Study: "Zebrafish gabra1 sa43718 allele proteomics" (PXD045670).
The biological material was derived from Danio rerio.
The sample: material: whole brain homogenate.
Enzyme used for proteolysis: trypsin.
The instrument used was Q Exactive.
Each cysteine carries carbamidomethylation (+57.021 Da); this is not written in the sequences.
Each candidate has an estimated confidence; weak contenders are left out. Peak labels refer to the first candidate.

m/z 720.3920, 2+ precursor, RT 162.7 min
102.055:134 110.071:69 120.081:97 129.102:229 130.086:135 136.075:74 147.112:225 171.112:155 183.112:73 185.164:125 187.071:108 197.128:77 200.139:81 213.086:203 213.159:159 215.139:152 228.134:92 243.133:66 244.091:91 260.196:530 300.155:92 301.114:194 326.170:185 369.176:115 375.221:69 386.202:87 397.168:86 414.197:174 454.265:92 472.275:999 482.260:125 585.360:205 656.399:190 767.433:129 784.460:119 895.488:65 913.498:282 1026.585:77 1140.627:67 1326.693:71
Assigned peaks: y1 +K = 147.112 | y2 +L = 260.196 | y3 +D = 375.221 | y4 +P = 472.275 | y5 +L = 585.360 | y6 +A = 656.399 | y7 +Q = 784.460 | y8 +E = 913.498 | y9 +L = 1026.585 | y10 +N = 1140.627 | y12 +GE = 1326.693 | b2 +IG = 171.112 | b3 +E = 300.155 | b4 +N = 414.197 | y1-H2O = 129.102 | y1-NH3 = 130.086 | y4-H2O = 454.265 | y7-NH3 = 767.433 | y8-H2O = 895.488 | b4-NH3 = 397.168 | a4 = 386.202 | int GE = 187.071 | int NL-CO = 200.139 | int PD = 213.086 | int LE-CO = 215.139 | int NL = 228.134 | int LE = 243.133 | int EN = 244.091 | int GEN = 301.114 | int LPD = 326.170 | immonium E = 102.055
First choice: IGENLEQALPDLK, probability 99%
Error: +1.9 ppm | Matched intensity: 86% | Protein: Small nuclear ribonucleoprotein polypeptide A' (snrpa1, F1R300) | Protein's organism: Danio rerio